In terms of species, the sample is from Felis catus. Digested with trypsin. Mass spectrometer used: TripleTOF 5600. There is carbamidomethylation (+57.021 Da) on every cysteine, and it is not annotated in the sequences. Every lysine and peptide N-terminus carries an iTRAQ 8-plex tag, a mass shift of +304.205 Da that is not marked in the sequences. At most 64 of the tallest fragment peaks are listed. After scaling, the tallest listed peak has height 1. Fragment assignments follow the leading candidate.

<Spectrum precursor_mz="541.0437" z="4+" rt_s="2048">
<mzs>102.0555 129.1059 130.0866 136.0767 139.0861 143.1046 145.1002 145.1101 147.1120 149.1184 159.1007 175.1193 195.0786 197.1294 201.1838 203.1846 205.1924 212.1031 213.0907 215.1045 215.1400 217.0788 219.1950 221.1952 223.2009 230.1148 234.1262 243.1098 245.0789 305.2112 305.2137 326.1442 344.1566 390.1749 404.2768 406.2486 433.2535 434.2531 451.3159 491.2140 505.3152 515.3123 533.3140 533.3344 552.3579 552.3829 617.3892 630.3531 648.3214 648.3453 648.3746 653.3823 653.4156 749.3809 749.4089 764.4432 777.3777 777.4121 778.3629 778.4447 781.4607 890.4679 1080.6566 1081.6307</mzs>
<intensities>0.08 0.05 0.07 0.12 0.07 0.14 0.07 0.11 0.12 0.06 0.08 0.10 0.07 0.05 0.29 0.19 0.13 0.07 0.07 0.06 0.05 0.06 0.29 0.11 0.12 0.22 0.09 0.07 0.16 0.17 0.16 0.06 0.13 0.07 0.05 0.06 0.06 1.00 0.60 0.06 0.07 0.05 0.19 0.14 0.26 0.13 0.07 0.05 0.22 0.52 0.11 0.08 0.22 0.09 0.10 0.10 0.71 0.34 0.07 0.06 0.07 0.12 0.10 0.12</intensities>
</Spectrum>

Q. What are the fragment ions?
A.
451.3159 → y1
552.3579 → y2
653.4156 → y3
781.4607 → y4
434.2531 → b1
533.3140 → b2
648.3453 → b3
777.3777 → b4
890.4679 → b5
764.4432 → y4-NH3
515.3123 → b2-H2O
406.2486 → a1
505.3152 → a2
390.1749 → int(QNF)
102.0555 → immonium E
305.2112 → whole tag

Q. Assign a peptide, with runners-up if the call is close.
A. EVDELTQNFQTTK, probability 0.99